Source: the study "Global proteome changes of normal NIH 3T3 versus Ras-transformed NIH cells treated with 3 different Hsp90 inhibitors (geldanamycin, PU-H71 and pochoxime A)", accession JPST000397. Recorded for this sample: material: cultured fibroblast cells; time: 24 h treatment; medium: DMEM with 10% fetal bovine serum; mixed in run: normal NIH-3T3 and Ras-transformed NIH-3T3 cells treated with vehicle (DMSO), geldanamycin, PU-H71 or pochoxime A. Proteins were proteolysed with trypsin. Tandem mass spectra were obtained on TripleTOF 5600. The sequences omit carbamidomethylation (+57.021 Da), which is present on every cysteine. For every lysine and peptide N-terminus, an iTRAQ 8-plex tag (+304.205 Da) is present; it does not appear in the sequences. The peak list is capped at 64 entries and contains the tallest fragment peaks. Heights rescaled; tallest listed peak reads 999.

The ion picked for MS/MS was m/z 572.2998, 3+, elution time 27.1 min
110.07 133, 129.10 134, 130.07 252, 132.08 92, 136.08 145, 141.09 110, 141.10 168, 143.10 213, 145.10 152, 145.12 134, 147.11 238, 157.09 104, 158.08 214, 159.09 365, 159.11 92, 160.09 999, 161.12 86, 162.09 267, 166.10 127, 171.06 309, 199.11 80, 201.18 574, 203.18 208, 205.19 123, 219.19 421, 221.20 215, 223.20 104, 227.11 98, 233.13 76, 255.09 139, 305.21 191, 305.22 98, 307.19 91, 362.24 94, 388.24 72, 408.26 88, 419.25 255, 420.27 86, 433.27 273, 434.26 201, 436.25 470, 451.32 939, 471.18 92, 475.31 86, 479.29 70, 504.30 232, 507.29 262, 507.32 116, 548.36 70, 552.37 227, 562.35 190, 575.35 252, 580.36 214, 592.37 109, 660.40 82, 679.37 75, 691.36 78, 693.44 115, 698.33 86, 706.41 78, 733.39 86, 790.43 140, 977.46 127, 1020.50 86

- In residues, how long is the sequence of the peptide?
  Number of residues: 9.

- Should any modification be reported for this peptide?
  No.

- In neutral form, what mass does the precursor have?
  That works out to 1713.878 Da: (m/z − 1.00728) × 3.

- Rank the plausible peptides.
  MAPEEDWTK (prob. 99%)

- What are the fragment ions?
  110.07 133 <none>, 129.10 134 <none>, 130.07 252 <none>, 132.08 92 <none>, 136.08 145 <none>, 141.09 110 <none>, 141.10 168 <none>, 143.10 213 <none>, 145.10 152 <none>, 145.12 134 <none>, 147.11 238 <none>, 157.09 104 <none>, 158.08 214 <none>, 159.09 365 <imm W>, 159.11 92 <none>, 160.09 999 <none>, 161.12 86 <none>, 162.09 267 <none>, 166.10 127 <none>, 171.06 309 <none>, 199.11 80 <none>, 201.18 574 <none>, 203.18 208 <none>, 205.19 123 <none>, 219.19 421 <none>, 221.20 215 <none>, 223.20 104 <none>, 227.11 98 <none>, 233.13 76 <none>, 255.09 139 <none>, 305.21 191 <none>, 305.22 98 <none>, 307.19 91 <none>, 362.24 94 <none>, 388.24 72 <none>, 408.26 88 <a_1>, 419.25 255 <none>, 420.27 86 <none>, 433.27 273 <none>, 434.26 201 <none>, 436.25 470 <b_1>, 451.32 939 <y_1>, 471.18 92 <none>, 475.31 86 <none>, 479.29 70 <a_2>, 504.30 232 <none>, 507.29 262 <b_2>, 507.32 116 <none>, 548.36 70 <none>, 552.37 227 <y_2>, 562.35 190 <none>, 575.35 252 <none>, 580.36 214 <none>, 592.37 109 <none>, 660.40 82 <none>, 679.37 75 <none>, 691.36 78 <none>, 693.44 115 <none>, 698.33 86 <none>, 706.41 78 <none>, 733.39 86 <b_4>, 790.43 140 <none>, 977.46 127 <b_6>, 1020.50 86 <none>

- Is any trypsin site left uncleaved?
  There are none.

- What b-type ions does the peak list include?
  b1, b2, b4 and b6.

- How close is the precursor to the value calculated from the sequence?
  Error in ppm: -4.8 (calculated m/z 572.3025).